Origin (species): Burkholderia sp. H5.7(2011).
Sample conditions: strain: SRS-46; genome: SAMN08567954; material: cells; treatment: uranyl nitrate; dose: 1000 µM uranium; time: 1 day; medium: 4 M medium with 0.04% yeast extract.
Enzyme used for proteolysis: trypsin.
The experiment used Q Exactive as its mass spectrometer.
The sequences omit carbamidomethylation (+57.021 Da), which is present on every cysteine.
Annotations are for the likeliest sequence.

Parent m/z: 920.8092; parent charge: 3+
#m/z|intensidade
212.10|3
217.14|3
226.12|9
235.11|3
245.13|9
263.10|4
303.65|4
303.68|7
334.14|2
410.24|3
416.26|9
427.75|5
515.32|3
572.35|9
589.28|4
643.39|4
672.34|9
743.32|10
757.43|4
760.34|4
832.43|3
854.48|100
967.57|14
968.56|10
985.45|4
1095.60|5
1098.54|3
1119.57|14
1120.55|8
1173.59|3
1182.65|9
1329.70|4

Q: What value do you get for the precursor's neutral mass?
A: Neutral mass = 3 × (m/z − 1.00728) = 2759.406 Da.

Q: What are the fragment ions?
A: internal NP = 212.10, a2 = 217.14, internal PQ = 226.12, b2 = 245.13, internal FD = 263.10, internal AFD = 334.14, y4 = 416.26, y9²⁺ = 427.75, y6 = 572.35, b5 = 589.28, y7 = 643.39, internal PQLAFD = 672.34, b7-NH3 = 743.32, y8 = 757.43, b7 = 760.34, y9 = 854.48, y10 = 967.57, b9 = 985.45, b10 = 1098.54, y12 = 1182.65

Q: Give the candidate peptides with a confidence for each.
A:
1. IMMNVGNPQLAFDFSQLPNAGVGLAR: almost certain

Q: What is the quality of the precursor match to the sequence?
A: Calc. m/z 920.8035, error +6.2 ppm.

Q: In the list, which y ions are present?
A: y4, y6, y7, y8, y9, y10 and y12.

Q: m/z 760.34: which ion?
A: m/z 760.34 corresponds to b7, i.e. the first 7 residues (IMMNVGN), charge 1+.

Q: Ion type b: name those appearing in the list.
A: b2, b5, b7, b9 and b10.